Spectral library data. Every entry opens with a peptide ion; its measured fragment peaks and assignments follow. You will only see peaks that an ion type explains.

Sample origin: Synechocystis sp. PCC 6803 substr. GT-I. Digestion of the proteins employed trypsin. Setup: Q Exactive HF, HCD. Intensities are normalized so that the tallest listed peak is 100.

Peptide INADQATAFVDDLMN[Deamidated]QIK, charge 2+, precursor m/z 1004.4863
add_peak(186.087, 25) NA internal
add_peak(200.103, 21) QA internal
add_peak(228.135, 65) b(2)
add_peak(244.093, 35) DQ internal
add_peak(260.197, 20) y(2)
add_peak(299.172, 33) b(3)
add_peak(301.114, 21) NAD internal
add_peak(315.130, 27) ADQ internal
add_peak(388.255, 47) y(3)
add_peak(414.198, 36) b(4)
add_peak(429.174, 22) NADQ internal
add_peak(503.283, 74) y(4)
add_peak(542.258, 27) b(5)
add_peak(612.301, 47) y(10)²⁺
add_peak(634.323, 42) y(5)
add_peak(747.409, 25) y(6)
add_peak(862.437, 26) y(7)
add_peak(977.463, 57) y(8)
add_peak(1076.528, 57) y(9)
add_peak(1223.598, 100) y(10)
add_peak(1294.635, 70) y(11)
add_peak(1395.683, 82) y(12)
add_peak(1466.721, 50) y(13)
add_peak(1467.723, 51) y(13) M+1
How sure: confident, 98%

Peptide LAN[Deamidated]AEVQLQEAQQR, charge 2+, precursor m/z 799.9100
add_peak(157.134, 15) a(2)
add_peak(159.077, 26) AN[Deamidated]-CO internal
add_peak(173.092, 10) AE-CO internal
add_peak(175.119, 16) y(1)
add_peak(185.129, 19) b(2)
add_peak(187.072, 14) AN[Deamidated] internal
add_peak(201.087, 17) AE internal
add_peak(258.109, 12) QE internal
add_peak(300.155, 9) b(3)
add_peak(303.178, 13) y(2)
add_peak(316.114, 28) N[Deamidated]AE internal
add_peak(343.198, 10) a(4)
add_peak(371.193, 13) b(4)
add_peak(387.152, 10) AN[Deamidated]AE internal
add_peak(415.182, 12) N[Deamidated]AEV internal
add_peak(431.236, 18) y(3)
add_peak(500.234, 11) b(5)
add_peak(502.273, 29) y(4)
add_peak(631.316, 36) y(5)
add_peak(743.364, 8) y(13)²⁺
add_peak(759.375, 62) y(6)
add_peak(872.459, 70) y(7)
add_peak(983.494, 14) y(8)-NH3
add_peak(1000.518, 100) y(8)
add_peak(1099.586, 65) y(9)
add_peak(1228.628, 59) y(10)
add_peak(1414.692, 20) y(12)
How sure: confident, 99%